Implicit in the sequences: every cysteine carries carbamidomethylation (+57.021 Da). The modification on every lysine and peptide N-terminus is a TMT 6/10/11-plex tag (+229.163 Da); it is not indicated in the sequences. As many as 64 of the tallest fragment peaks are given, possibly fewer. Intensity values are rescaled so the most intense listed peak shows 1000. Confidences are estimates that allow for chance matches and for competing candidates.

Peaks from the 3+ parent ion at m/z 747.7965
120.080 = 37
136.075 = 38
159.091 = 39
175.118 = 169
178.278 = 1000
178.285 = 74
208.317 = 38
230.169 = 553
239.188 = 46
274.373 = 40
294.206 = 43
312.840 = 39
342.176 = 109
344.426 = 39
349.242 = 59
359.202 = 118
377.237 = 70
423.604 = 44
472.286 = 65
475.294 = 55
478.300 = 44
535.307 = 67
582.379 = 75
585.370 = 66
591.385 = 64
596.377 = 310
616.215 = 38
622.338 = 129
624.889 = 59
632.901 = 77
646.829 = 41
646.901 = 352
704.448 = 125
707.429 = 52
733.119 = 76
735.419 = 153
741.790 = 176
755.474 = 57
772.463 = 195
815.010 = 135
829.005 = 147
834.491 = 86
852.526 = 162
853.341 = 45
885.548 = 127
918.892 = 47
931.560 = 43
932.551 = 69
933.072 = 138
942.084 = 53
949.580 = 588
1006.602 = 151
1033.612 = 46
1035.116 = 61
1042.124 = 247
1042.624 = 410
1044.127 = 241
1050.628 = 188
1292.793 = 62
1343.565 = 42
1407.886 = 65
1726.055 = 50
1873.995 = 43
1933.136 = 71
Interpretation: FGTSIVKTPPGILLPSR
Reliability: 0.99
Modifications: only the fixed ones
Molecular formula: C99[13C]8H179N23[15N]2O26
Precursor mass error: +0.6 ppm
Backbone bonds with an ion: 14 of 16
Source protein: Fibrinogen alpha chain (FGA, A0A8I3NBI4)
Measured neutral mass: 2240.368 Da
Specificity: one end was not made by the enzyme
Stretches of unproven order: G2-T3, P15-S16
What each peak is: 120.080: imm(F) | 175.118: y1 | 230.169: intact tag | 342.176: y3-17 | 349.242: a1 | 359.202: y3 | 377.237: b1 | 472.286: y4 | 475.294: y9(2+) | 478.300: internal PPGIL | 535.307: b3 | 585.370: y5 | 591.385: internal PPGILL | 596.377: b7(2+) | 622.338: b4 | 646.901: b8(2+) | 704.448: y11(2+) | 707.429: a5 | 735.419: b5 | 741.790: precursor-18(3+) | 755.474: y7 | 772.463: b11(2+) | 829.005: b12(2+) | 834.491: b6 | 852.526: y8 | 885.548: b13(2+) | 932.551: y9-17 | 933.072: y16(2+) | 942.084: b14(2+) | 949.580: y9 | 1050.628: y10 | 1292.793: b8 | 1407.886: y11

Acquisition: The study covers Canis lupus familiaris and Angiostrongylus vasorum. The sample: material: plasma (citrate); health: healthy; tmt channels: Angiostrongylus vasorum ESP-treated and PBS control, 5 dogs each; extract: post-polymer N-terminal peptides (TAILS). The digesting enzyme was trypsin. Note that the data were acquired on Orbitrap Fusion Lumos with HCD fragmentation.